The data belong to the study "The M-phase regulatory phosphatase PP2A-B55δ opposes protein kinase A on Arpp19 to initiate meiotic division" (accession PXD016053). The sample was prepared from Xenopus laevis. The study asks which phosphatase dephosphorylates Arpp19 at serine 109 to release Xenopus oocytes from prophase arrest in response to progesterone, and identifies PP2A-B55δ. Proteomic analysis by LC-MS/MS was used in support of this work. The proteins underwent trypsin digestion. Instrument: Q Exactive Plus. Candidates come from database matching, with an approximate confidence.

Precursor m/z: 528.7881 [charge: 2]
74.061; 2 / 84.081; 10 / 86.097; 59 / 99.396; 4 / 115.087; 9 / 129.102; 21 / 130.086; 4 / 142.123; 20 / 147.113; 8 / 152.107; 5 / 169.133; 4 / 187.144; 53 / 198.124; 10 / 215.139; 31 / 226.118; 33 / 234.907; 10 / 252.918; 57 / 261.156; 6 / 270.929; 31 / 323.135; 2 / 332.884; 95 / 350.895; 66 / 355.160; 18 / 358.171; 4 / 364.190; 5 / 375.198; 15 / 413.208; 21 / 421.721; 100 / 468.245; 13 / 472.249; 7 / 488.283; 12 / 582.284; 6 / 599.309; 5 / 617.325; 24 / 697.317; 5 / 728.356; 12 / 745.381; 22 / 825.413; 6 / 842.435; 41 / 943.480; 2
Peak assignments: y1 (147.113) | y2 (261.156) | y3 (375.198) | y4 (488.283) | y5 (617.325) | y6 (745.381) | y7 (842.435) | y7²⁺ (421.721) | y8 (943.480) | y8²⁺ (472.249) | b2 (215.139) | y1-H2O (129.102) | y1-NH3 (130.086) | y3-NH3 (358.171) | y5-H2O (599.309) | y6-NH3 (728.356) | y6-H2O²⁺ (364.190) | y7-NH3 (825.413) | y7-NH3²⁺ (413.208) | a2 (187.144) | int(PQ-CO) (198.124) | int(PQ) (226.118) | int(PQE) (355.160) | int(PQEI) (468.245) | int(PQEIN) (582.284) | T immonium (74.061) | K-NH3 immonium (84.081) | L/I immonium (86.097)
Sequence: ITPQEINNK, probability 99%
Modifications: none
Theoretical neutral mass: 1055.5611 Da
Mass error: +0.5 ppm
Intensity explained: 64%
Observed mass: 1055.562 Da
Peptide ends: one end was not made by the enzyme